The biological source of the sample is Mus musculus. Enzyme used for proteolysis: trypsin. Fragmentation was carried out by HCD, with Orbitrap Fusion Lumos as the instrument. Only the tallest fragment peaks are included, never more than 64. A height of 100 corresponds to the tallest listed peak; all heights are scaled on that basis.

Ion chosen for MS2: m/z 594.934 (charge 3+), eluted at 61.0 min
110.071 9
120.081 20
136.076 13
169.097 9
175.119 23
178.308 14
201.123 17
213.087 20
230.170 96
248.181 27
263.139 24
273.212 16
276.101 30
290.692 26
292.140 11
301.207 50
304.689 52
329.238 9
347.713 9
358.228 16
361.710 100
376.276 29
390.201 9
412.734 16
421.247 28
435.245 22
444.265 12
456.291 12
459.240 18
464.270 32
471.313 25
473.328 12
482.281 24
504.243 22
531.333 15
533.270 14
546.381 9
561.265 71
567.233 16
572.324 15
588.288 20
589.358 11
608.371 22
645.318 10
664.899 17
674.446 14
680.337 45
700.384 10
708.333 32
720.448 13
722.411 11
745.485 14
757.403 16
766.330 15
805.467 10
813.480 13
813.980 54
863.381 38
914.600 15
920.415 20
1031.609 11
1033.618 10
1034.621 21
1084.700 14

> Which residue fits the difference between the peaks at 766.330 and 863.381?
For a gap of 97.051, the match is proline (P), with residue mass 97.053.

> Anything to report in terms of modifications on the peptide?
Yes; a TMT 6/10/11-plex tag on the N-terminus, carbamidomethylation on C1 and carbamidomethylation on C14.

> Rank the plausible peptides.
(tmt)-C(cam)NGFPDPAQGPHPC(cam), 99%

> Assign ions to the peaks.
imm(H) = 110.07; imm(F) = 120.08; whole tag = 230.17; y2 = 276.10; int. GPH = 292.14; b1 = 390.20; b2 = 504.24; a3 = 533.27; b3 = 561.27; y5 = 567.23; int. PAQGPH = 588.29; a4 = 680.34; b4 = 708.33; y7 = 766.33; y8 = 863.38; b6 = 920.42

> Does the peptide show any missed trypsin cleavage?
Zero missed sites.

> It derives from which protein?
Lactase/phlorizin hydrolase (Lct, F8VPT3), residues 1841 to 1854.

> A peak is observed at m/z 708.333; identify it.
At m/z 708.333 the ion is b4, which denotes the first 4 residues (CNGF), charge 1+.